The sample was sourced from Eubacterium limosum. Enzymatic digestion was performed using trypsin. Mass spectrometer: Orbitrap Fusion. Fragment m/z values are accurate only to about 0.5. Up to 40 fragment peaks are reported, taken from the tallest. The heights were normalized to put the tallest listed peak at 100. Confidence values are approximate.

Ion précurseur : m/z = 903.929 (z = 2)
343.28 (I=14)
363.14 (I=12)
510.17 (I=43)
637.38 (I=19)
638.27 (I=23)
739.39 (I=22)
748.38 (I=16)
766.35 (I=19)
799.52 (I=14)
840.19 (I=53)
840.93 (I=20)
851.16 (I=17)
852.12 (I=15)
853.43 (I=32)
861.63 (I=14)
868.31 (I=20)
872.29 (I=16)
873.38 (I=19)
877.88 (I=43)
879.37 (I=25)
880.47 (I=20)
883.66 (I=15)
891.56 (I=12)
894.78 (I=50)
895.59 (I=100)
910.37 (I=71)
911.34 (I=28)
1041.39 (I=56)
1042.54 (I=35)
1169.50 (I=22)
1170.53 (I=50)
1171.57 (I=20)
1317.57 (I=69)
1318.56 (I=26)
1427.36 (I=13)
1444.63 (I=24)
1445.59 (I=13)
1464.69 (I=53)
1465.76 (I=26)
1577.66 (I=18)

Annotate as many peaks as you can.
363.14 y3, 510.17 y4, 638.27 y5, 739.39 y6, 853.43 y7, 910.37 y8, 1041.39 y9, 1170.53 y10, 1317.57 y11, 1464.69 y12, 1577.66 y13, 343.28 b3, 637.38 b5, 766.35 b6, 1169.50 b10, 1444.63 b12, 748.38 b6-H2O, 879.37 b7-H2O, 894.78 precursor-H2O 2+, 911.34 y8 13C, 1042.54 y9 13C, 1171.57 y10 13C, 1318.56 y11 13C, 1445.59 b12 13C, 1465.76 y12 13C

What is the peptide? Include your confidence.
TQIFFEMGNTQFTSR
Reliability: secure
Other contenders: none found

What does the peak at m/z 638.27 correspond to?
mz=638.27; ion=y5; description=the last 5 residues (QFTSR), charge 1+